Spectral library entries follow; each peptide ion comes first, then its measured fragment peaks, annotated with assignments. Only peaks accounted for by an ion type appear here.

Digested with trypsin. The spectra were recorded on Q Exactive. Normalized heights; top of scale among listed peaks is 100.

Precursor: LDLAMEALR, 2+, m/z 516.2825
104.053 8 immonium M
112.087 2 immonium R-NH3
157.134 20 LA-CO internal
158.092 8 y1-NH3
175.090 5 AM-CO internal
175.119 39 y1
185.128 12 LA internal
201.088 2 EA internal
201.123 43 a2
203.085 6 AM internal
229.118 52 b2
233.095 2 ME-CO internal
261.091 10 ME internal
271.177 11 y2-NH3
288.203 3 y2
300.156 8 DLA internal
332.127 20 AME internal
359.241 27 y3
403.163 7 AMEA internal
445.211 2 LAME internal
488.283 31 y4
619.325 76 y5
690.360 100 y6
803.444 68 y7
918.473 37 y8
Confidence in the match: 0.99

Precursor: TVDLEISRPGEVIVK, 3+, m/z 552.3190
130.087 14 y1-NH3
147.113 23 y1
173.128 100 a2
183.113 2 b2-H2O
185.165 21 VI-CO internal
201.123 28 b2
213.160 7 VI internal
229.119 8 DL internal
246.182 13 y2
284.124 1 PGE internal
316.151 7 b3
358.160 7 DLE internal
359.265 3 y3
984.577 2 y9
1068.569 5 b10
1097.670 2 y10
1339.792 5 y12
1454.833 13 y13
Confidence in the match: 0.99

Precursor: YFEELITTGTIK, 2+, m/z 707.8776
102.056 4 immonium E
120.081 49 immonium F
129.103 12 y1-H2O
130.087 6 y1-NH3
136.076 100 immonium Y
147.113 9 y1
159.077 1 TG internal
187.145 7 IT-CO internal
197.129 3 IT-H2O internal
199.181 5 LI-CO internal
203.102 2 TT internal
215.140 6 IT internal
227.176 2 LI internal
231.097 3 EE-CO internal
241.081 1 EE-H2O internal
243.135 4 EL internal
249.123 5 FE-CO internal
259.093 8 EE internal
260.197 5 y2
277.119 6 FE internal
283.144 51 a2
311.140 15 b2
354.167 4 EEL-H2O internal
361.174 3 TTGT internal
372.178 6 EEL internal
400.256 1 y4-H2O
406.162 4 FEE internal
418.266 6 y4
440.182 2 b3
485.263 2 EELI internal
519.316 10 y5
569.224 2 b4
602.351 2 y6-H2O
620.360 16 y6
733.453 12 y7
846.533 8 y8
975.560 3 y9
1104.608 7 y10
Confidence in the match: 0.99

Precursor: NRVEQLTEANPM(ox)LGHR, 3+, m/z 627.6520
101.071 23 immonium Q
102.055 45 immonium E
104.053 13 immonium M
110.072 66 immonium H
175.120 48 y1
233.131 48 y4-NH3 2+
363.690 32 y6 2+
369.200 27 y3
412.227 15 b7-H2O 2+
482.283 55 y4
499.261 24 b4
629.319 16 y5
662.371 100 y6-CH4SO
726.374 37 y6
740.402 31 b6
840.408 22 y7
970.492 32 b8
Confidence in the match: 0.99